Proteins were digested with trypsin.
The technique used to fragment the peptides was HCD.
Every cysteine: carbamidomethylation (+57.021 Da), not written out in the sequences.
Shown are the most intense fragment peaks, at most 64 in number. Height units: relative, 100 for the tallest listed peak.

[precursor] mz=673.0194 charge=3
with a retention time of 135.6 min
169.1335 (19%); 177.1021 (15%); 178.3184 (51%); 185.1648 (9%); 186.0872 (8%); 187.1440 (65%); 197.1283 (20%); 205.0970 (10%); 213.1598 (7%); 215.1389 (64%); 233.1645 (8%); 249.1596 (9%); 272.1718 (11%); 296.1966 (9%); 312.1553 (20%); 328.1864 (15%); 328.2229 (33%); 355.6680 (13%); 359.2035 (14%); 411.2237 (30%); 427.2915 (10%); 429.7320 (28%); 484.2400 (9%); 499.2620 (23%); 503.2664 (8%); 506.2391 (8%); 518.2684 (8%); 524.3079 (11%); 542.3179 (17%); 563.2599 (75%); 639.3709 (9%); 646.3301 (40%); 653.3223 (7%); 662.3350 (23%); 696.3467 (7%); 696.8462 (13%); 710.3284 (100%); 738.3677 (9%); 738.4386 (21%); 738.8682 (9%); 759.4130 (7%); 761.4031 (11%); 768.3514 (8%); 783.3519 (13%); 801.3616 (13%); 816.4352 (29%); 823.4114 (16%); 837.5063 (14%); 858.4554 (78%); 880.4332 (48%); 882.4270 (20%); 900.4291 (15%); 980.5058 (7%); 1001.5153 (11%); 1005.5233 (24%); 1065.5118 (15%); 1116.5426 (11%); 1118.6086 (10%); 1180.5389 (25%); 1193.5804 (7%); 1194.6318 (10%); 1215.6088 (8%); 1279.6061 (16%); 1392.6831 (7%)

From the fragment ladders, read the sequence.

With m/z 673.0194 and charge 3+, the precursor has a neutral mass of 2016.036 Da.

Here is the y series, read from the C-terminus and starting from water plus a proton (19.018):
y2 272.1718: +253.1540 = a mass that would fit P + R
y3 359.2035: +87.0317 = S
y4 506.2391: +147.0356 = M(+15.99)
y5 563.2599: +57.0208 = G
y6 710.3284: +147.0685 = F
y7 823.4114: +113.0830 = L/I
y8 880.4332: +57.0218 = G
y10 1065.5118: +185.0786 = a mass that would fit A + N, or G + Q
y11 1180.5389: +115.0271 = D
y12 1279.6061: +99.0672 = V
From the last y ion to the intact peptide (MH+): 737.44 = unidentified residues

Reading the b ions from the N-terminus, with a proton (1.007) as the start:
b2 215.1389: +214.1316 = a mass that would fit L/I + T
b3 328.2229: +113.0840 = L/I
b4 427.2915: +99.0686 = V
b5 542.3179: +115.0264 = D
b6 639.3709: +97.0530 = P
b7 738.4386: +99.0677 = V
b8 837.5063: +99.0677 = V
b(n) 1194.6318: +357.1255 = unidentified residues

Reading, N- to C-terminus: {214.1316}LVDPVVD{185.0786}GLFGM[Oxidation]S{253.1540} (unresolved stretches are given as masses). Read L as L or I.

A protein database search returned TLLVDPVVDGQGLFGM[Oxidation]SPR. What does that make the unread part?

- TL: calculated 214.132, observed 214.1316
- GQ: calculated 185.080, observed 185.0786
- PR: calculated 253.154, observed 253.1540
Whole peptide: calculated 2016.035 Da, measured 2016.036.

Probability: 99%
Interpreted peaks: {"int FG-CO": 177.10, "int LV-CO": 185.16, "int GQ": 186.09, "a2": 187.14, "b2-H2O": 197.13, "int FG": 205.10, "int LV": 213.16, "b2": 215.14, "y2": 272.17, "int PVV": 296.20, "int VDP": 312.16, "int LVD": 328.19, "b3": 328.22, "y6^2+": 355.67, "y3": 359.20, "int VDPV": 411.22, "b4": 427.29, "y5-CH4SO": 499.26, "y4": 506.24, "b5-H2O": 524.31, "b5": 542.32, "y5": 563.26, "b6": 639.37, "y6-CH4SO": 646.33, "y6": 710.33, "y14^2+": 738.37, "b7": 738.44, "y14^2+ isotope": 738.87, "y7-CH4SO": 759.41, "y8-CH4SO": 816.44, "y7": 823.41, "b8": 837.51, "y8": 880.43, "y10-CH4SO": 1001.52, "y10": 1065.51, "y11-CH4SO": 1116.54, "y11": 1180.54, "b12": 1194.63, "y12-CH4SO": 1215.61, "y12": 1279.61}